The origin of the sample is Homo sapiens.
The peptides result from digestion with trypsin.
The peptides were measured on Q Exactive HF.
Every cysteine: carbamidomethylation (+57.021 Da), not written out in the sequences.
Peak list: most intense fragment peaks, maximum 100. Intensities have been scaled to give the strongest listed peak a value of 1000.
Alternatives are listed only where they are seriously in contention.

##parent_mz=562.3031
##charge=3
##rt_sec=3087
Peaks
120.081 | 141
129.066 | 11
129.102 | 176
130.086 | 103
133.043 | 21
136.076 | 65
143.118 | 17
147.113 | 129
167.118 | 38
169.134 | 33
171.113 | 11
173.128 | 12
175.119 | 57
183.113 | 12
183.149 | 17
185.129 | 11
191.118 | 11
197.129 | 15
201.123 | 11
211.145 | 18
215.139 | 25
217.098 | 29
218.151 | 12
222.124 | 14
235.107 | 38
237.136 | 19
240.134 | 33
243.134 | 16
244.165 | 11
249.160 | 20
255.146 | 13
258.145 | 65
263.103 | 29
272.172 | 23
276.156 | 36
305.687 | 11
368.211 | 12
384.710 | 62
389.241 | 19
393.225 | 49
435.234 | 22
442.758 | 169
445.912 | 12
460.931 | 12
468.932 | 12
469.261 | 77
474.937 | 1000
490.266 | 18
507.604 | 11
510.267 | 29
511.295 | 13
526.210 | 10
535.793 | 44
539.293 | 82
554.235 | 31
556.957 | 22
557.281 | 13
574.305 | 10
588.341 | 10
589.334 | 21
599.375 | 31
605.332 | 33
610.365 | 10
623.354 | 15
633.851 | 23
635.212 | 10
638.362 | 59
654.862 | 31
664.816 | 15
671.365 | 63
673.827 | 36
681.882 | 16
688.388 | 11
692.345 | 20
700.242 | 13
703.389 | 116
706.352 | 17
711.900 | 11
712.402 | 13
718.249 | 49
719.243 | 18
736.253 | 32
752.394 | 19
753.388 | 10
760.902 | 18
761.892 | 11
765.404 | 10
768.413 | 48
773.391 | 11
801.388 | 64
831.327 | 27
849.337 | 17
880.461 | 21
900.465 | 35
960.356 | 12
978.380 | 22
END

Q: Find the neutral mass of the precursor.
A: The m/z less the proton mass (1.00728), all multiplied by 3, is 1683.887 Da.

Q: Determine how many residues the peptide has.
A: 14 residues long.

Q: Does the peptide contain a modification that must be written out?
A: Negative.

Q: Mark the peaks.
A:
175.119 y1 +R
272.172 y2 +P
435.234 y3 +Y
688.388 y5 +PR
393.225 y6^2+ +P
442.758 y7^2+ +V
535.793 y9^2+ +GE
711.900 y12^2+ +PVR
474.937 y12^3+
263.103 b2 +FD
801.388 b7
900.465 b8 +V
255.146 y2-NH3
574.305 y4-NH3
671.365 y5-NH3
768.413 y6-NH3
384.710 y6-NH3^2+
605.332 y10-NH3^2+
654.862 y11-NH3^2+
703.389 y12-NH3^2+
760.902 y13-NH3^2+
235.107 a2
773.391 a7
539.293 int(PVRGE)
638.362 int(PVRGEV)
120.081 immonium F
136.076 immonium Y
712.402 y12^2+ 13C

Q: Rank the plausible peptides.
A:
1) FDPVRGEVPPRYPR (confidence 0.99)